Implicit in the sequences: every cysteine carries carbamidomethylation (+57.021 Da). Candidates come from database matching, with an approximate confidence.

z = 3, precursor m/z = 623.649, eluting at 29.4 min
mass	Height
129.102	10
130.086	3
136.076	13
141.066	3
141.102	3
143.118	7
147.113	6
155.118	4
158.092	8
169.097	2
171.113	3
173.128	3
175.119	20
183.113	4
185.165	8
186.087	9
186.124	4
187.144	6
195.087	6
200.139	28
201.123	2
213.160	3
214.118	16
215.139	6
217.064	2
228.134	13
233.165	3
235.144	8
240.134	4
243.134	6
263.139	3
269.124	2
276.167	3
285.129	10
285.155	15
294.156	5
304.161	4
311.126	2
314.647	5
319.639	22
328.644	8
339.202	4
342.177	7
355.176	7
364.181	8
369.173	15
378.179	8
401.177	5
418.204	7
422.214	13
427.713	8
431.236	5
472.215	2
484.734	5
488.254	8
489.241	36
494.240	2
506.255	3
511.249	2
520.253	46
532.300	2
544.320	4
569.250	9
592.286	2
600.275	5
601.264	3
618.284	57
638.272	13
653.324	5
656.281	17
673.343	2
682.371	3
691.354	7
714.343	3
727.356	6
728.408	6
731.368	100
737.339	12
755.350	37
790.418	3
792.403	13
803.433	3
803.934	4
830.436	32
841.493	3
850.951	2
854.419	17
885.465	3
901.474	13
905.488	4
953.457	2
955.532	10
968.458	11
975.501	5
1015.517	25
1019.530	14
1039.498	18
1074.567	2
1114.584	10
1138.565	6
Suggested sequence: HGVQM(ox)SVVNAVIEANER
Estimated probability: 0.99
PTMs: oxidation on M5
Elemental formula: C77H129N25O27S
Calculated monoisotopic mass: 1867.9210 Da
Measured neutral mass: 1867.925 Da
Residues whose order the peaks leave open: H1-G2
Peak labels: 143.118 -> internal AV-CO, 158.092 -> y1-NH3, 171.113 -> internal AV, 175.119 -> y1, 185.165 -> internal VI-CO, 186.087 -> internal NA, 186.124 -> internal VN-CO, 195.087 -> b2, 200.139 -> internal VQ-CO, 213.160 -> internal VI, 214.118 -> internal VN, 215.139 -> internal IE-CO, 228.134 -> internal VQ, 243.134 -> internal IE, 285.129 -> b5^2, 285.155 -> internal GVQ, 294.156 -> b3, 304.161 -> y2, 319.639 -> b6-H2O^2, 328.644 -> b6^2, 369.173 -> b7-H2O^2, 378.179 -> b7^2, 401.177 -> y3-NH3, 418.204 -> y3, 422.214 -> b4, 427.713 -> b8^2, 472.215 -> y4-NH3, 484.734 -> b9^2, 489.241 -> y4, 511.249 -> b10-H2O^2, 520.253 -> b10^2, 569.250 -> b5, 592.286 -> b6-CH4SO, 600.275 -> y5-H2O, 618.284 -> y5, 638.272 -> b6-H2O, 656.281 -> b6, 691.354 -> b7-CH4SO, 714.343 -> y6-NH3, 727.356 -> a7, 731.368 -> y6, 737.339 -> b7-H2O, 755.350 -> b7, 790.418 -> b8-CH4SO, 830.436 -> y7, 854.419 -> b8, 901.474 -> y8, 968.458 -> b9, 975.501 -> b10-CH4SO, 1015.517 -> y9, 1039.498 -> b10, 1074.567 -> b11-CH4SO, 1114.584 -> y10, 1138.565 -> b11

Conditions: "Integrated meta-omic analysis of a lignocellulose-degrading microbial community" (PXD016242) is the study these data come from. Conditions of this sample: organism: SEM1b microbial consortium (Ruminiclostridium thermocellum, Coprothermobacter proteolyticus, Methanothermobacter thermautotrophicus and others); material: cells from culture; medium: spruce cellulose medium; time: 23 h. Proteins were proteolysed with trypsin. Fragment spectra were generated by HCD and measured on Q Exactive.